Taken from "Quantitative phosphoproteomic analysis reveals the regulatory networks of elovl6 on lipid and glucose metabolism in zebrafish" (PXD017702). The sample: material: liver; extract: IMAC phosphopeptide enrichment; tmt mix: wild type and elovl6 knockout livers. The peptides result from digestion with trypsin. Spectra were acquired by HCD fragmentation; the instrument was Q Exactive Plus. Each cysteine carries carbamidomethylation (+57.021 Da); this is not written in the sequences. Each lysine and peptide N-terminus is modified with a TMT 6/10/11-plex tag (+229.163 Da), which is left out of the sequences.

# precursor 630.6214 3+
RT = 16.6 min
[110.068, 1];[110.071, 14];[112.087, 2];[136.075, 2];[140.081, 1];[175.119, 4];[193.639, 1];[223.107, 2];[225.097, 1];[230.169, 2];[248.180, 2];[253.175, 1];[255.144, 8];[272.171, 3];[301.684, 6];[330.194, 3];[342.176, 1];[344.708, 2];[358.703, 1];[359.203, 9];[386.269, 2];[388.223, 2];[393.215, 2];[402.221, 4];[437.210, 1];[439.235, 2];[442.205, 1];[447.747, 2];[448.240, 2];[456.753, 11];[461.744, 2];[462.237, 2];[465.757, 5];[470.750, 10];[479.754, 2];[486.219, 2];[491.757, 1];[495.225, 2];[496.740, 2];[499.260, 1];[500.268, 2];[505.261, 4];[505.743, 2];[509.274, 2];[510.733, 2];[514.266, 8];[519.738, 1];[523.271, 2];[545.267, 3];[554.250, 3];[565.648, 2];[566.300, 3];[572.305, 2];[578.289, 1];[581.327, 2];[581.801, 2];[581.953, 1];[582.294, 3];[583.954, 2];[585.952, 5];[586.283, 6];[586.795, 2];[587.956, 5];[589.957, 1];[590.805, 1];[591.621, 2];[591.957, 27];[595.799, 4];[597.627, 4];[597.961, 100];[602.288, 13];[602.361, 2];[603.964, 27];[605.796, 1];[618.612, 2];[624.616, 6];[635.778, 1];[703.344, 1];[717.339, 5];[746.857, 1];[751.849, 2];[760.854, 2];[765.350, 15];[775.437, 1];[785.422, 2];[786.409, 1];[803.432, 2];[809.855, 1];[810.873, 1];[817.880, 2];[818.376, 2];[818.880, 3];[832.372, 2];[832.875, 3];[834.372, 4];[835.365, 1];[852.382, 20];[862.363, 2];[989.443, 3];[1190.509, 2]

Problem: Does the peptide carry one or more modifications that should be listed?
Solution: Yes, it carries phosphorylation on S3.

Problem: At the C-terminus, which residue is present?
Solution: R (arginine).

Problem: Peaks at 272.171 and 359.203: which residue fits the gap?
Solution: It works out to 87.032, which fits serine (S) (residue mass 87.032).

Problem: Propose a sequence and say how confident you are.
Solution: RFS(+79.97)GGSHSYGGESPR
Match confidence: near certain, 99%
Alternative assignments: none found

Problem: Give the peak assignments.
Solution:
175.119 → y1
272.171 → y2
359.203 → y3
545.267 → y5
602.288 → y6
765.350 → y7
852.382 → y8
989.443 → y9
495.225 → y9(2+)
1190.509 → y12
386.269 → b1
193.639 → b1(2+)
519.738 → b7(2+)
255.144 → y2-17
342.176 → y3-17
834.372 → y8-18
486.219 → y9-18(2+)
602.361 → b3-98
301.684 → b3-98(2+)
330.194 → b4-98(2+)
358.703 → b5-98(2+)
803.432 → b6-98
402.221 → b6-98(2+)
442.205 → b6-18(2+)
470.750 → b7-98(2+)
510.733 → b7-18(2+)
514.266 → b8-98(2+)
554.250 → b8-18(2+)
595.799 → b9-98(2+)
635.778 → b9-18(2+)
717.339 → b12-98(2+)
760.854 → b13-98(2+)
597.961 → p-98(3+)
624.616 → p-18(3+)
225.097 → internal SH
110.071 → Imm-H
112.087 → Imm-R-17
136.075 → Imm-Y
230.169 → intact tag

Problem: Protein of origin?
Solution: CRK SH3-binding GNRP (rapgef1a, A0A8M2BED2), residues 302 to 316.

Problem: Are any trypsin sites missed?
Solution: No cut occurred after R1, so the count is 1.